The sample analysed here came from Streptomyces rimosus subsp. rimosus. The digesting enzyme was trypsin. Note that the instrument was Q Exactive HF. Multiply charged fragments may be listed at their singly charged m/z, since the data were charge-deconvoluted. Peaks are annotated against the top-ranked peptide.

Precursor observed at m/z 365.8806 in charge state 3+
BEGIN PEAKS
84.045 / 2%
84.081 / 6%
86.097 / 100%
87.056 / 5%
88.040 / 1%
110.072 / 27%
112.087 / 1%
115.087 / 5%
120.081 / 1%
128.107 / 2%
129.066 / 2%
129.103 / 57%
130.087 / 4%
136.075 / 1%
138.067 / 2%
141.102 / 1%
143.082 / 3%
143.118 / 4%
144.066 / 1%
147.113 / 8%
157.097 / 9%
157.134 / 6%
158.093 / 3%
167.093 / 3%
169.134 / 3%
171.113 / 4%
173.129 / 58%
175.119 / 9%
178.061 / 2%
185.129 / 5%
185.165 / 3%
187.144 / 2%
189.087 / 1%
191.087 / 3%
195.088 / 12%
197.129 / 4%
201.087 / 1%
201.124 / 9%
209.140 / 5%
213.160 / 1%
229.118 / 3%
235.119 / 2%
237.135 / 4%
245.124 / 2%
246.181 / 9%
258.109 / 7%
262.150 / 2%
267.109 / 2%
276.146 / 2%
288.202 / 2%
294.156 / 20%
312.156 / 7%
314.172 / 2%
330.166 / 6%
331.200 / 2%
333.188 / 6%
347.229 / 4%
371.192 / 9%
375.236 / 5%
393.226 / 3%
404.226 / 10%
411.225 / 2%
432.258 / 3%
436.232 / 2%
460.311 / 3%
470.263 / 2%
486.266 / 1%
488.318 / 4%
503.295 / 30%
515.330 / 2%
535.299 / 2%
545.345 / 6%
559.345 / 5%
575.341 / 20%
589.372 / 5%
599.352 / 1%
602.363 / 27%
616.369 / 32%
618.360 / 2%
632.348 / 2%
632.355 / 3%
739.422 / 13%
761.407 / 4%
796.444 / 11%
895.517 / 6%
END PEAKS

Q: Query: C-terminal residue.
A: The residue is arginine (R).

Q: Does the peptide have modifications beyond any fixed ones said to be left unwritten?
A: No, none.

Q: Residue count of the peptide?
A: It has 11 residues.

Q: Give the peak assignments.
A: imm L/I (86.10); imm H (110.07); imm R-NH3 (112.09); internal AA-CO (115.09); internal VG-CO (129.10); internal AA (143.08); internal VA-CO (143.12); internal VG (157.10); y1-NH3 (158.09); internal GH-CO (167.09); internal VA (171.11); a2 (173.13); y1 (175.12); internal LV-CO (185.17); internal GH (195.09); b2 (201.12); internal HV-CO (209.14); internal LV (213.16); internal HV (237.14); y2-NH3 (245.12); y2 (262.15); internal VGH (294.16); y3 (333.19); internal VGHV (393.23); y4 (404.23); y5-NH3 (486.27); y5 (503.30); y6 (602.36); y7 (739.42); y8 (796.44); y9 (895.52)

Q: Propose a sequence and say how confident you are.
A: SLVGHVVAASR
Probability correct: 0.99
Other candidates: -

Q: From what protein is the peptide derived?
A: Bifunctional protein GlmU (glmU, A0ABY3ZA39), residues 35 to 45.